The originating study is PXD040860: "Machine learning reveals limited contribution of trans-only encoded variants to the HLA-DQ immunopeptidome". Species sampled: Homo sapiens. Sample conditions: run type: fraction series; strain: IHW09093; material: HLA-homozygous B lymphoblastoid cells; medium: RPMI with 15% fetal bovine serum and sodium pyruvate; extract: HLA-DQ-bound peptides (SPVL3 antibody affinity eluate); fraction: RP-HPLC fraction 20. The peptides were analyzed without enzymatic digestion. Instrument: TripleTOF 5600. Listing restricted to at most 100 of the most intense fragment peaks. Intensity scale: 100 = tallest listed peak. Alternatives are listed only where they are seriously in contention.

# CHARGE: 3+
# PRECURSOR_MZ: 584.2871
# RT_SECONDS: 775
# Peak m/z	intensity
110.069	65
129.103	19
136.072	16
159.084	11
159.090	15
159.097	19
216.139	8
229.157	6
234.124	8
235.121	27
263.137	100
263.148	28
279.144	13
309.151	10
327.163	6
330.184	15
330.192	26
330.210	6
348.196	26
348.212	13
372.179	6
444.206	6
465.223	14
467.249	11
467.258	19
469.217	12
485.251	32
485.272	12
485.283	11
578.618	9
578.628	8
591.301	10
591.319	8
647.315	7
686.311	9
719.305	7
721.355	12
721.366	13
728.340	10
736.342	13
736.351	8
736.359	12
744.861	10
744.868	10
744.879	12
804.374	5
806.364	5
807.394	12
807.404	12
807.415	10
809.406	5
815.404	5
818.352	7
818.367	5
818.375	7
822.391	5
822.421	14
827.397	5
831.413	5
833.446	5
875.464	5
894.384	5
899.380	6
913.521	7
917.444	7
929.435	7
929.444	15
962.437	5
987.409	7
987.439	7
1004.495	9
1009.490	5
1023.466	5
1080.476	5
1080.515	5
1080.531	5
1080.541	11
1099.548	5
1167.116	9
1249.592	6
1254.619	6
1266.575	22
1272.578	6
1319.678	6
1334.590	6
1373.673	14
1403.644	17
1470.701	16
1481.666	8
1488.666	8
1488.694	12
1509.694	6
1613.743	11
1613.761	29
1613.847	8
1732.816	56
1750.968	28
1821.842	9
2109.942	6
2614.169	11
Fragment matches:
- 263.14: y_2
- 110.07: imm(H)
- 1613.76: y_14
- 235.12: b_2
- 348.20: b_3
- 330.19: b_3-H2O
- 1266.58: y_11
- 1403.64: y_12
- 1470.70: b_13-H2O
- 159.09: imm(W)
- 465.22: b_8++
- 736.34: b_13-NH3++
- 485.27: b_4
- 807.39: y_14++
- 1488.69: b_13
- 721.36: y_6
- 467.25: b_4-H2O
- 309.15: y_5-NH3++
- 591.30: internal PIHWG
- 744.86: b_13++
- 728.34: b_6
- 578.62: precursor-NH3+++
- 234.12: b_4-H2O++
- 929.44: b_8
- 327.16: b_5-H2O++
- 1249.59: y_11-NH3
- 1099.55: b_10-H2O
- 1080.52: y_10
- 1023.47: y_9
- 822.39: y_7
- 815.40: b_7
- 804.37: y_7-H2O
Putative peptide: HPIHWGSNTSKENPF (very high)
Mods: none
Elemental formula: C79H111N23O23
Backbone bonds with an ion: 10 of 14
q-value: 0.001
Organism: Homo sapiens
Precursor neutral mass: 1749.839 Da
Stretches of unproven order: S10-N13, P14-F15